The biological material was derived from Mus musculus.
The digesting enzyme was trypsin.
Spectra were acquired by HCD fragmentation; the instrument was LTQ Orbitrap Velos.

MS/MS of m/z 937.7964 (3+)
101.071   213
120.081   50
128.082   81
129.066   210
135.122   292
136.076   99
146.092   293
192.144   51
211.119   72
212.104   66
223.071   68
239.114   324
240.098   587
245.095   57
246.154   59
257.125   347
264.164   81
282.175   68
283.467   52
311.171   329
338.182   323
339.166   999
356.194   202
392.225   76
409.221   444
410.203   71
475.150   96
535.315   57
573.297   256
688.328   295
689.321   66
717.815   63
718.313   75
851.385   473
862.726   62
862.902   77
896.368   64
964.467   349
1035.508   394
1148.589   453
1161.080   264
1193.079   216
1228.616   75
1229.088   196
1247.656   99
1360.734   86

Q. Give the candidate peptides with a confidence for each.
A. QQVAPM(+15.99)DDETGK(+6.02)ELVLALYDYQEK(+6.02)
Probability: 99%

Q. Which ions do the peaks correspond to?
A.
- a1, 101.07
- y1-H2O, 135.12
- imm Y, 136.08
- internal GK(+6.02), 192.14
- b2-H2O, 239.11
- b2-NH3, 240.10
- internal PM(+15.99), 245.10
- b2, 257.13
- y2-H2O, 264.16
- y2, 282.18
- b3-H2O, 338.18
- b3-NH3, 339.17
- b3, 356.19
- y3-H2O, 392.23
- b4-H2O, 409.22
- b4-NH3, 410.20
- internal PM(+15.99)DD, 475.15
- y4, 573.30
- y5, 688.33
- b13-NH3++, 717.82
- b13-NH3++ isotope, 718.31
- y6, 851.39
- y7, 964.47
- y8, 1035.51
- y9, 1148.59
- y20-CH4SO++, 1161.08
- y20++, 1193.08
- y21++, 1228.62
- y10, 1247.66
- y11, 1360.73